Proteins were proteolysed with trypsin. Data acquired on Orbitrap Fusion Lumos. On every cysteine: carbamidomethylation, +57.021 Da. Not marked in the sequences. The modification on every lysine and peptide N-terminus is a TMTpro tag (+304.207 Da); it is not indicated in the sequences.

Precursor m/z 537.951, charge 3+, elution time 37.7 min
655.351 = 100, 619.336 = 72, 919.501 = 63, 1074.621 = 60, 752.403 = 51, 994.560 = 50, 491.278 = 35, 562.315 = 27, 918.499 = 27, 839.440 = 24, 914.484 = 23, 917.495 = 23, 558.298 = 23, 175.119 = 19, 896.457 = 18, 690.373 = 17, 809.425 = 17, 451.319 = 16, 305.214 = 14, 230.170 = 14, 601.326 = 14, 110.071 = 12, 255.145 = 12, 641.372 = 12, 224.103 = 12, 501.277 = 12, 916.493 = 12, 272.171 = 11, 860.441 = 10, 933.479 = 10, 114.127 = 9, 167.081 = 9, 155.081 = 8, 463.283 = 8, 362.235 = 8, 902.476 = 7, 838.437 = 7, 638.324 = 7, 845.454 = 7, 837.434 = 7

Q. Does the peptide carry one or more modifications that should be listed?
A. Negative.

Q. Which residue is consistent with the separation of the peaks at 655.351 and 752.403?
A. For a gap of 97.052, the match is proline (P), with residue mass 97.053.

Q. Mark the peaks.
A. {"175.119": "y1+", "501.277": "y5+", "558.298": "y6+", "655.351": "y7+", "752.403": "y8+", "809.425": "y9+", "896.457": "y10+", "362.235": "b1+", "491.278": "b2+", "562.315": "b3+", "619.336": "b4+", "860.441": "b7+", "638.324": "y7-NH3+", "601.326": "b4-H2O+", "463.283": "a2+", "155.081": "int GP", "305.214": "whole tag"}

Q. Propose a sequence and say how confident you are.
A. {"GEAGPSGPPGPTGAR": 0.99}

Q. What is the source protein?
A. Collagen alpha-1(I) chain (Col1a1, P11087), residues 771 to 785.

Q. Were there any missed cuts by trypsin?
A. No, none.

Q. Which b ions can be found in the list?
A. b1, b2, b3, b4 and b7.